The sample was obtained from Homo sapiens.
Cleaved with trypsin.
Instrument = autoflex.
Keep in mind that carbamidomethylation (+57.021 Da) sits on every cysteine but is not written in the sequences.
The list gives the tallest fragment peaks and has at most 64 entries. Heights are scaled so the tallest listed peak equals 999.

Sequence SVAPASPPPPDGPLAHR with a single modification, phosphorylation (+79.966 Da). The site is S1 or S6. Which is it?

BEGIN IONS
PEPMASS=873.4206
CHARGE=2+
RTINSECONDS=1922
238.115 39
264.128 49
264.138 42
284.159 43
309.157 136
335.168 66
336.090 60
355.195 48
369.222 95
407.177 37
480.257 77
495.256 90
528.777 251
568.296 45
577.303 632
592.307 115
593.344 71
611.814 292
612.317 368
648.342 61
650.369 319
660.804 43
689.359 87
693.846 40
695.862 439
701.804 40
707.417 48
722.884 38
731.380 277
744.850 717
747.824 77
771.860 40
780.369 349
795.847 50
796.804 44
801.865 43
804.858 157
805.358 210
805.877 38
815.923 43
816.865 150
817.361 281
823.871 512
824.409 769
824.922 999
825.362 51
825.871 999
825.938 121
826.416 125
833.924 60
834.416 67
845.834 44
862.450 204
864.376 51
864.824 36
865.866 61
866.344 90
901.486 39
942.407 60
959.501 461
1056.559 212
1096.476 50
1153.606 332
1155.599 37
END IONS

The modification is located at S6, i.e. SVAPAS[+79.9663]PPPPDGPLAHR. Looking at b4 at 355.195, y14^2 at 744.850 and y15^2 at 780.369, the match is with S6, not with S1.

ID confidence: high
Explained peaks: 355.20 (b4) | 480.26 (y9^2) | 495.26 (b6-H3PO4) | 528.78 (y10^2) | 568.30 (y11-H2O^2) | 577.30 (y11^2) | 592.31 (b7-H3PO4) | 593.34 (y5) | 611.81 (y12-H3PO4^2) | 612.32 (y12-H3PO4^2 M+1) | 650.37 (y6) | 660.80 (y12^2) | 689.36 (b8-H3PO4) | 695.86 (y14-H3PO4^2) | 731.38 (y15-H3PO4^2) | 744.85 (y14^2) | 771.86 (y15-NH3^2) | 780.37 (y15^2) | 862.45 (y8) | 959.50 (y9) | 1056.56 (y10) | 1096.48 (b11) | 1153.61 (y11)